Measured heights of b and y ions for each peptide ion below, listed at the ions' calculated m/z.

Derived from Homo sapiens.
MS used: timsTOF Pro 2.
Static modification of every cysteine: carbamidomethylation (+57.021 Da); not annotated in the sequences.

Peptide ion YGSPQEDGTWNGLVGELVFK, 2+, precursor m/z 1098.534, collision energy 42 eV
393.250   71 "y3"
533.235   75 "b5"
662.278   68 "b6"
692.398   19 "y6"
791.466   73 "y7"
904.550   41 "y8"
1075.615   37 "y10"
1261.694   100 "y11"
1419.763   17 "y13"
1504.670   22 "b14"
1534.790   58 "y14"

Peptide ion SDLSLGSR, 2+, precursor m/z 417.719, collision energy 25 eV
316.150   36 "b3"
319.172   34 "y3"
403.182   31 "b4"
432.257   49 "y4"
519.289   100 "y5"
573.288   29 "b6"
632.373   60 "y6"
747.400   27 "y7"

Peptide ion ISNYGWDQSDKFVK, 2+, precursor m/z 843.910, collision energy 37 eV
315.166   84 "b3"
521.345   73 "y4"
721.330   100 "b6"
723.404   68 "y6"
836.357   44 "b7"
851.462   23 "y7"
966.489   68 "y8"
1152.568   77 "y9"
1166.475   95 "b10"
1209.590   35 "y10"
1540.707   81 "b13"
1573.728   35 "y13"

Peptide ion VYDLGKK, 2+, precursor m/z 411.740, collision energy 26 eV
332.229   41 "y3"
378.166   18 "b3"
445.313   63 "y4"
560.340   92 "y5"
723.404   100 "y6"

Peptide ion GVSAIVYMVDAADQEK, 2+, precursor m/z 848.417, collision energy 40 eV
244.129   16 "b3"
276.155   17 "y2"
315.166   41 "b4"
404.214   35 "y3"
428.250   64 "b5"
519.241   15 "y4"
527.319   82 "b6"
590.278   13 "y5"
661.315   54 "y6"
690.382   13 "b7"
776.342   41 "y7"
821.423   38 "b8"
875.411   91 "y8"
920.491   15 "b9"
1006.451   66 "y9"
1035.518   15 "b10"
1106.555   3 "b11"
1169.514   100 "y10"
1177.592   13 "b12"
1268.583   31 "y11"
1381.667   15 "y12"
1420.678   11 "b14"
1452.704   2 "y13"
1539.736   10 "y14"

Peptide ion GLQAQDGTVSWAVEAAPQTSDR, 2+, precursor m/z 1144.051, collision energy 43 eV
290.146   78 "y2"
370.208   23 "b4"
377.178   47 "y3"
478.226   36 "y4"
613.294   23 "b6"
670.315   38 "b7"
703.337   39 "y6"
771.363   29 "b8"
774.374   31 "y7"
845.411   38 "y8"
870.432   49 "b9"
957.464   13 "b10"
974.454   39 "y9"
1073.522   39 "y10"
1143.543   32 "b11"
1144.559   100 "y11"
1313.648   31 "b13"
1417.671   19 "y13"
1442.691   7 "b14"
1513.728   22 "b15"
1516.739   16 "y14"

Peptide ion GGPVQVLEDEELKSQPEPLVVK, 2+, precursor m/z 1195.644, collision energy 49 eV
311.171   100 "b4"
538.298   14 "b6"
555.386   32 "y5"
780.425   74 "b8"
781.482   92 "y7"
996.572   15 "y9"
1024.495   49 "b10"
1153.537   89 "b11"

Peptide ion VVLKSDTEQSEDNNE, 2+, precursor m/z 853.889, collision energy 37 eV
262.103   91 "y2"
312.228   46 "b3"
376.146   100 "y3"
440.323   49 "b4"
491.173   42 "y4"
527.355   54 "b5"
620.216   38 "y5"
642.382   54 "b6"
707.248   69 "y6"
743.430   9 "b7"
835.306   52 "y7"
872.472   31 "b8"
964.349   30 "y8"
1000.531   42 "b9"
1065.397   10 "y9"
1087.563   9 "b10"
1180.424   11 "y10"
1216.606   9 "b11"
1267.456   35 "y11"
1331.633   23 "b12"
1445.675   46 "b13"

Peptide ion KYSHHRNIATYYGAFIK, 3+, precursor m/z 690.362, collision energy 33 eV
260.197   100 "y2"
268.166   54 "y5 2+"
292.166   24 "b2"
517.271   17 "y9 2+"
686.349   75 "b11 2+"
777.415   22 "y13 2+"
861.451   42 "y7"
889.460   47 "y15 2+"
905.445   46 "b15 2+"
923.459   53 "b7"
961.987   14 "b16 2+"
962.498   35 "y8"
970.992   38 "y16 2+"
1033.535   19 "y9"

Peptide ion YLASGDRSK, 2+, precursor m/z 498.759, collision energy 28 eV
277.155   56 "b2"
348.192   97 "b3"
390.246   54 "y3"
435.224   98 "b4"
505.273   42 "y4"
562.294   99 "y5"
607.272   16 "b6"
649.326   100 "y6"
720.363   90 "y7"
763.373   80 "b7"
833.448   85 "y8"

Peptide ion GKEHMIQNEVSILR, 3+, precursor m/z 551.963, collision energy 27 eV
348.679   49 "b6 2+"
401.287   37 "y3"
412.708   56 "b7 2+"
452.225   41 "b4"
469.729   56 "b8 2+"
479.769   61 "y8 2+"
488.319   80 "y4"
534.251   55 "b9 2+"
583.266   100 "b5"
583.785   77 "b10 2+"
587.388   75 "y5"
696.350   43 "b6"
716.430   32 "y6"
740.385   14 "b13 2+"
824.408   14 "b7"
830.473   22 "y7"
938.451   23 "b8"
958.532   24 "y8"
1067.494   28 "b9"
1071.616   27 "y9"
1202.656   13 "y10"

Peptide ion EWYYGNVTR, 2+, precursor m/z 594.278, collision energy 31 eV
276.167   11 "y2"
316.129   14 "b2"
375.235   19 "y3"
479.193   15 "b3"
489.278   14 "y4"
546.299   48 "y5"
709.363   93 "y6"
872.426   100 "y7"
1058.505   10 "y8"

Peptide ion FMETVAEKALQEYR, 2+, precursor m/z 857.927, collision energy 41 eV
279.116   61 "b2"
338.182   87 "y2"
408.159   99 "b3"
509.206   83 "b4"
595.283   85 "y4"
608.275   79 "b5"
679.312   70 "b6"
708.367   41 "y5"
779.405   100 "y6"
907.500   59 "y7"
1036.542   76 "y8"
1107.579   78 "y9"
1206.648   13 "y10"
1307.695   46 "y11"
1377.672   74 "b12"